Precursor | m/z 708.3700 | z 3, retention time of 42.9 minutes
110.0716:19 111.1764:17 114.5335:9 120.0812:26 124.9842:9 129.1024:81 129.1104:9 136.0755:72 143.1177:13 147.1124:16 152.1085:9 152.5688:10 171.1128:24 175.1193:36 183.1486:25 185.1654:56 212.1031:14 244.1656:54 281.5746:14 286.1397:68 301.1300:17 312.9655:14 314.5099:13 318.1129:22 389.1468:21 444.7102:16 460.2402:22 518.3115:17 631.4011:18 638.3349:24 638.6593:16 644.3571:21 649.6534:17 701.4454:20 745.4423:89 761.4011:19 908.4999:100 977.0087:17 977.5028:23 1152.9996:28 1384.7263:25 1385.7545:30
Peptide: VADMALHYANKYNIMLVR isolated at M+1, 90%
Modified residues: none | Calculated monoisotopic mass: 2121.0863 Da | Matched intensity: 48% | Bonds covered: 9 of 17 | From protein: T-complex protein 1 subunit theta (CCT8, P50990) | Location: 297-314 | Species: Homo sapiens
Peak identities:
m/z 908.50: y7
m/z 745.44: y6
m/z 136.08: immonium Y
m/z 286.14: b3
m/z 175.12: y1
m/z 1384.73: y11
m/z 171.11: b2
m/z 318.11: internal ADM
m/z 389.15: internal ADMA
m/z 110.07: immonium H
m/z 761.40: y12²⁺
m/z 631.40: y5
m/z 518.31: y4
m/z 301.13: internal HY
m/z 143.12: a2

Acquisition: Species: Homo sapiens. The sample was digested using trypsin. Peptides were fragmented with HCD.